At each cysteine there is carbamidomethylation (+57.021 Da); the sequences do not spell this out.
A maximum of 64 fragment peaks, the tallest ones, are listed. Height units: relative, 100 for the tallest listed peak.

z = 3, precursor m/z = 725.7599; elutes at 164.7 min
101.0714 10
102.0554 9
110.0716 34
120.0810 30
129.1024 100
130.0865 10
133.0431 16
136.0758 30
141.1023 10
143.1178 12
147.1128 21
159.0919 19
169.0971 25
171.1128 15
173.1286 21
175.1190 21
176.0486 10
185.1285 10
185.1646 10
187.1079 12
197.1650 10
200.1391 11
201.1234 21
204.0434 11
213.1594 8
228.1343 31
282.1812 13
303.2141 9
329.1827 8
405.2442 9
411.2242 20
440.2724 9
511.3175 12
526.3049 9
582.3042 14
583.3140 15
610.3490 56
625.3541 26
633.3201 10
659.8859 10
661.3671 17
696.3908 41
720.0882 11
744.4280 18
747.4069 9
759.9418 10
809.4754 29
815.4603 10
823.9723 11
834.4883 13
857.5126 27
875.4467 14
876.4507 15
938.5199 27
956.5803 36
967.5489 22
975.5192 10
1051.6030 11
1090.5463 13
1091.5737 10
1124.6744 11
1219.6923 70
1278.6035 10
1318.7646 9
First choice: KISSIQSIVPALEIANAHRK (prob. 0.99)
Modifications: none | Chemical formula: C96H167N29O28 | Theoretical neutral mass: 2174.2535 Da | Mass error: +2.0 ppm | Share of listed intensity explained: 68% | Backbone bonds with an ion: 15 of 19 | Neutral mass: 2174.258 Da
Explained peaks: 101.0714 is imm Q, 102.0554 is imm E, 110.0716 is imm H, 129.1024 is y_1-H2O, 130.0865 is y_1-NH3, 141.1023 is internal PA-CO, 147.1128 is y_1, 169.0971 is internal PA, 173.1286 is internal IS-CO, 185.1285 is internal AL, 185.1646 is internal IV-CO, 201.1234 is internal IS, 213.1594 is internal IV, 282.1812 is internal PAL, 303.2141 is y_2, 329.1827 is internal SIQ, 405.2442 is y_7^2, 411.2242 is internal PALE, 440.2724 is y_3, 511.3175 is y_4, 526.3049 is y_9^2, 610.3490 is y_11^2, 625.3541 is y_5, 659.8859 is y_12^2, 696.3908 is y_6, 720.0882 is p-NH3^3, 744.4280 is b_7, 759.9418 is y_14^2, 809.4754 is y_7, 815.4603 is y_15-NH3^2, 823.9723 is y_15^2, 857.5126 is b_8, 938.5199 is y_8, 956.5803 is b_9, 967.5489 is y_18^2, 1051.6030 is y_9, 1124.6744 is b_11, 1219.6923 is y_11, 1318.7646 is y_12

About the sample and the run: organism=Homo sapiens. Recorded for this sample: material: cell line; strain: SNU119. Digestion protease: trypsin. The experiment used HCD for fragmentation.